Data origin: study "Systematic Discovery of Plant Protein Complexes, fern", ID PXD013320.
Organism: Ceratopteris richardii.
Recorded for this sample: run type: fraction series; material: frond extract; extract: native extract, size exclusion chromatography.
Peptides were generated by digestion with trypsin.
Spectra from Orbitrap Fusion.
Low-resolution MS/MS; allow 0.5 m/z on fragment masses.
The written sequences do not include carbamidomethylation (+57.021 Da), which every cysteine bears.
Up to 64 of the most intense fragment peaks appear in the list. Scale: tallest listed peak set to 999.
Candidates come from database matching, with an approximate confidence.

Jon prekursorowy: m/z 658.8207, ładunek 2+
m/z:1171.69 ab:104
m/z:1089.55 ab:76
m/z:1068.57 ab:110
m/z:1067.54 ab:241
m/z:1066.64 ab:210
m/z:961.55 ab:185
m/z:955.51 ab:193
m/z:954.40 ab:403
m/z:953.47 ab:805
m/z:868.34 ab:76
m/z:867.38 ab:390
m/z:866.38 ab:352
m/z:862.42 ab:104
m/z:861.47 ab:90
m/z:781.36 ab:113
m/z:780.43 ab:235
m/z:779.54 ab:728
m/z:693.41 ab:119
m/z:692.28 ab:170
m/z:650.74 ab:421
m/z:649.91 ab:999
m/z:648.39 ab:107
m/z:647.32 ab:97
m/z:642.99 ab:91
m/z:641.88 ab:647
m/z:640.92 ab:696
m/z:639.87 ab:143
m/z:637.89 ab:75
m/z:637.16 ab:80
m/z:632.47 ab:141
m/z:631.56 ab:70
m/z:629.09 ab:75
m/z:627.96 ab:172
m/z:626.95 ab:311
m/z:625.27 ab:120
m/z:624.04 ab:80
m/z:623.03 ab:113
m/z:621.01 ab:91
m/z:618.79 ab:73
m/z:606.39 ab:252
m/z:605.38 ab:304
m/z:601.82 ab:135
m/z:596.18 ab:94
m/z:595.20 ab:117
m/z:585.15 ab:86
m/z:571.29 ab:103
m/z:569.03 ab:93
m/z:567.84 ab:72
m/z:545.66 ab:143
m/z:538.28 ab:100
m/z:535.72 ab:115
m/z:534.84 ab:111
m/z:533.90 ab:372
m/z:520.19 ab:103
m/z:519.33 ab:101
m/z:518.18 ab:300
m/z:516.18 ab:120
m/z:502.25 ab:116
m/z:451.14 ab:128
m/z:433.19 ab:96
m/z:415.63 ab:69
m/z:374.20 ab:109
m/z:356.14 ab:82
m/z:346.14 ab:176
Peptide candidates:
1. YSISSSSSGSNLK (confidence 0.99)
PTMs: none
Formula: C54H89N15O23
Calculated mass: 1315.6256 Da
Precursor error: +1.0 ppm
Share of listed intensity explained: 45%
Backbone bonds with an ion: 8 of 12
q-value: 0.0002
Protein match: Isocitrate lyase (KP509_35G017100, A0A8T2QE82)
Protein's organism: Ceratopteris richardii
Precursor neutral mass: 1315.627 Da
Fragment assignments:
* 374.20 = y3+
* 518.18 = y5+
* 605.38 = y6+
* 692.28 = y7+
* 779.54 = y8+
* 866.38 = y9+
* 953.47 = y10+
* 1066.64 = y11+
* 533.90 = y11++
* 451.14 = b4+
* 538.28 = b5+
* 625.27 = b6+
* 346.14 = b3-H2O+
* 433.19 = b4-H2O+
* 520.19 = b5-H2O+
* 649.91 = precursor-H2O++
* 519.33 = y5+ isotope
* 780.43 = y8+ isotope
* 954.40 = y10+ isotope